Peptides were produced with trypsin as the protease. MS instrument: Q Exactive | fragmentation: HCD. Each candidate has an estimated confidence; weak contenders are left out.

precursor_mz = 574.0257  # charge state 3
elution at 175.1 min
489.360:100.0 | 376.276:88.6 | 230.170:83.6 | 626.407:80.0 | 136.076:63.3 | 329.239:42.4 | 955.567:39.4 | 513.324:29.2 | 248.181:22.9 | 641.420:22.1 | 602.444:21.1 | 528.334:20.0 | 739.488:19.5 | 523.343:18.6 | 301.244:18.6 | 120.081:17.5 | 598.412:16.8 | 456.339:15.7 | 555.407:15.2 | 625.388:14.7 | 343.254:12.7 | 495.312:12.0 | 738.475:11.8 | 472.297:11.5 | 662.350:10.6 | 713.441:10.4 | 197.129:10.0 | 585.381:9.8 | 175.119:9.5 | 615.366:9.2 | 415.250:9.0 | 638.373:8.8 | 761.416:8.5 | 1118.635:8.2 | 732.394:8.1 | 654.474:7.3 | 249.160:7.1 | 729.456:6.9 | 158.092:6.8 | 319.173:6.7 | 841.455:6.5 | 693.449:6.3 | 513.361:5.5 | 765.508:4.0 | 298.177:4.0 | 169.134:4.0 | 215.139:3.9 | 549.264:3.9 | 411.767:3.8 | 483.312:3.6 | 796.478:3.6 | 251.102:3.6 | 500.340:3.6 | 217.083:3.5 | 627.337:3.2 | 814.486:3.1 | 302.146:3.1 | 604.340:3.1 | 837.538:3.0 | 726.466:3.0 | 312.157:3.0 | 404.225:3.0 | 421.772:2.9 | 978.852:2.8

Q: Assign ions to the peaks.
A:
- 376.276: y1
- 489.360: y2
- 602.444: y3
- 765.508: y4
- 329.239: b1
- 513.324: b3
- 626.407: b4
- 739.488: b5
- 955.567: b7
- 1118.635: b8
- 495.312: b3-H2O
- 301.244: a1
- 598.412: a4
- 197.129: int. LT-H2O
- 215.139: int. LT
- 217.083: int. TD
- 298.177: int. PSL
- 627.337: int. PSLLTD
- 136.076: imm Y
- 230.170: tag ion

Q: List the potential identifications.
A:
* [TMT6plex]-VPSLLTDYILK[TMT6plex] (0.99)

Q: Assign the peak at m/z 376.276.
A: Ion: y1. m/z: 376.276. Corresponds to the last residue (K), charge 1+.

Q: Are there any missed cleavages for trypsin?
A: Count: 0.

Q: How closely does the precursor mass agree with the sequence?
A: The error is -2.1 ppm relative to the theoretical m/z of 574.0269.